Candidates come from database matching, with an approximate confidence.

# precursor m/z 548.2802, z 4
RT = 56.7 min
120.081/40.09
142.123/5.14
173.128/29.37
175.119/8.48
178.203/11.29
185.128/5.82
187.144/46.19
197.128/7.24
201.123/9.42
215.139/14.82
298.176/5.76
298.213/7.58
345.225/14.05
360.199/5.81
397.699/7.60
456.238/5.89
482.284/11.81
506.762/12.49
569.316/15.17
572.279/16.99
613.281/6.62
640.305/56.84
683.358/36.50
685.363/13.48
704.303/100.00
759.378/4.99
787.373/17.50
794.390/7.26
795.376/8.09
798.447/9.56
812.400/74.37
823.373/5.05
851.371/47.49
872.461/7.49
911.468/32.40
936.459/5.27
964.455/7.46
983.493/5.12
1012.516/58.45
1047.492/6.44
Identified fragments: y1 at 175.119, y3 at 345.225, y4 at 482.284, y5 at 569.316, y6 at 683.358, y7 at 812.400, y8 at 911.468, y8++ at 456.238, y9 at 1012.516, y9++ at 506.762, b6 at 704.303, b7 at 851.371, b8 at 964.455, y7-H2O at 794.390, y7-NH3 at 795.376, y7-H2O++ at 397.699, b6-CH4SO at 640.305, b7-CH4SO at 787.373, b9-H2O at 1047.492, a7 at 823.373, a8 at 936.459, int(TV-CO) at 173.128, int(LT-CO) at 187.144, int(LT-H2O) at 197.128, int(TV) at 201.123, int(LT) at 215.139, imm F at 120.081
Matches:
* M(+15.99)RPSTDFLTITVENSHGLR (95%)
Elemental formula: C93H152N28O31S
Calculated monoisotopic mass: 2189.0899 Da
Share of listed intensity explained: 87%
Backbone bonds with an ion: 11 of 18
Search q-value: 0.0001
Order not shown by the fragments: M1-D6, T9-I10, G17-L18

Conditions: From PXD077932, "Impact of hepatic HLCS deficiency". The sample analysed here came from Mus musculus. Recorded for this sample: run type: fraction series; material: liver; genotype: Hlcs floxed; time: 24 h fasted; tmt mix: eGFP-injected control and iCre-injected Hlcs liver knockout; fraction: 18. The digesting enzyme was trypsin. The spectra come from Orbitrap Fusion Lumos, and fragmentation was by HCD.